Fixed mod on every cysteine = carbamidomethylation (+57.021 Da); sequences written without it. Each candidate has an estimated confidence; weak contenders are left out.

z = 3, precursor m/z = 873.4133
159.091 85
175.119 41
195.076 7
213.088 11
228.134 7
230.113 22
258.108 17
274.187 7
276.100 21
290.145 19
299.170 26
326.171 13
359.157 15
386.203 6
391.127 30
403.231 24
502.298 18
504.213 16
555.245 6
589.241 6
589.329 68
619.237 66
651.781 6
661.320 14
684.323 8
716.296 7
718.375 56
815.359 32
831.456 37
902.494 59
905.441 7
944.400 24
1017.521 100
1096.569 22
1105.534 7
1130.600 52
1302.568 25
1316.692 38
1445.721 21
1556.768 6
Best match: M(ox)QDLDPVETQEWLDALESVLDR
Conf.: secure, 99%
Mods: oxidation on M1
Precursor mass error: -1.4 ppm
Cleavages seen: 19 of 21
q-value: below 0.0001
Protein's organism: Pseudomonas aeruginosa
Measured neutral mass: 2617.218 Da
Order not fixed by the main ion series: M1-Q2, T9-Q10
Annotated peaks: 159.091 W immonium | 175.119 y1 | 213.088 internal DP | 230.113 internal TQ | 258.108 internal QE | 276.100 b2 | 290.145 y2 | 326.171 internal LDP | 359.157 internal ETQ | 386.203 y3-NH3 | 391.127 b3 | 403.231 y3 | 502.298 y4 | 504.213 b4 | 589.329 y5 | 619.237 b5 | 684.323 internal PVETQE | 716.296 b6 | 718.375 y6 | 815.359 b7 | 831.456 y7 | 902.494 y8 | 944.400 b8 | 1017.521 y9 | 1130.600 y10 | 1302.568 b11 | 1316.692 y11 | 1445.721 y12 | 1556.768 y13-NH3

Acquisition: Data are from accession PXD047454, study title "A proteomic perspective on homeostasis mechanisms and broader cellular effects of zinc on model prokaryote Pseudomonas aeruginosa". The sample was sourced from Pseudomonas aeruginosa PAO1. Recorded for this sample: material: cells; medium: M9 minimal medium; time: 16 h (mid-log phase). Protease: trypsin. Data were collected on Q Exactive.